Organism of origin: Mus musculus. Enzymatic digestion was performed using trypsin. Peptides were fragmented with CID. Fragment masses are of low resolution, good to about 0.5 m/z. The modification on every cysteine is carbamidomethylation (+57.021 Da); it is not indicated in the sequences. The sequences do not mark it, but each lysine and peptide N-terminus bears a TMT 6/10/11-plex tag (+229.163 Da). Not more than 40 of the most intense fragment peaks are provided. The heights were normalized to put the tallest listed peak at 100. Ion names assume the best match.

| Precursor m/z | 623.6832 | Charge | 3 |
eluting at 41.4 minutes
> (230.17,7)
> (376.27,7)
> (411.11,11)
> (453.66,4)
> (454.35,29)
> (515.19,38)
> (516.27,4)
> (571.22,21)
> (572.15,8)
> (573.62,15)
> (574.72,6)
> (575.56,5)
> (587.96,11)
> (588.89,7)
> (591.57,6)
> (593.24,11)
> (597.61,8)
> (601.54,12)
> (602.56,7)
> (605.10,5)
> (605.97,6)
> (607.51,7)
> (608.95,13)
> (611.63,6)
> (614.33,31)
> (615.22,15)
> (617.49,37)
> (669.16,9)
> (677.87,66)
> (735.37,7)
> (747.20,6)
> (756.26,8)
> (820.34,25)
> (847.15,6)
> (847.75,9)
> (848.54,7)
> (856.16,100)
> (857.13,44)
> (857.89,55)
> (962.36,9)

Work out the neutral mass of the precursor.
1868.028 Da = 3 × (m/z − 1.00728).

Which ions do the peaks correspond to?
y1	376.27
y4(2+)	454.35
b3	515.19
y7(2+)	597.61
precursor-H2O(3+)	617.49
y8(2+)	677.87
y9(2+)	735.37
b10(2+)	747.20
y3	820.34
b7	962.36

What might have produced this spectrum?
{"GLDCGTESSKK": "99%"}

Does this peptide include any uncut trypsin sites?
Number missed: 1, directly after K10.